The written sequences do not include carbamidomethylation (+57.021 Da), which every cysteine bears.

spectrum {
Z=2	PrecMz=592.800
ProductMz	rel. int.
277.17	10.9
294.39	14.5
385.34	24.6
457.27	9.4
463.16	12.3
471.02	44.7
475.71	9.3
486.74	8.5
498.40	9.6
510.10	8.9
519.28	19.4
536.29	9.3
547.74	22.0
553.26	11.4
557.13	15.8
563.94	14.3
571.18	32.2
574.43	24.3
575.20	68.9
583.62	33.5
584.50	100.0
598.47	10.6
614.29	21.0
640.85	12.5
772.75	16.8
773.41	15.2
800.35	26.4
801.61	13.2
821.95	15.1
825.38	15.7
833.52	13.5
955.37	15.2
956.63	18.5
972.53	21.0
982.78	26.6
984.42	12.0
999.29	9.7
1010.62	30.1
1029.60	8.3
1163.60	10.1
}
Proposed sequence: IVSYEGEPLR, carrying a sodium ion in place of a proton (+21.982 Da) at an undetermined site [0.90]
Organism: Serendipita vermifera
Neutral mass: 1183.585 Da
Peaks accounted for:
385.34: y3
463.16: b4
486.74: y8++
536.29: y9++
571.18: y5
583.62: prec-H2O++
614.29: b5
800.35: b7
972.53: y8
1010.62: b9

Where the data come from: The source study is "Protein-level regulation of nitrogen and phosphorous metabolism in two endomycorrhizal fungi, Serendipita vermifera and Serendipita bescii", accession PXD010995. The biological source of the sample is Serendipita vermifera MAFF 305830. Peptides were generated by digestion with trypsin. Fragment m/z values are accurate only to about 0.5.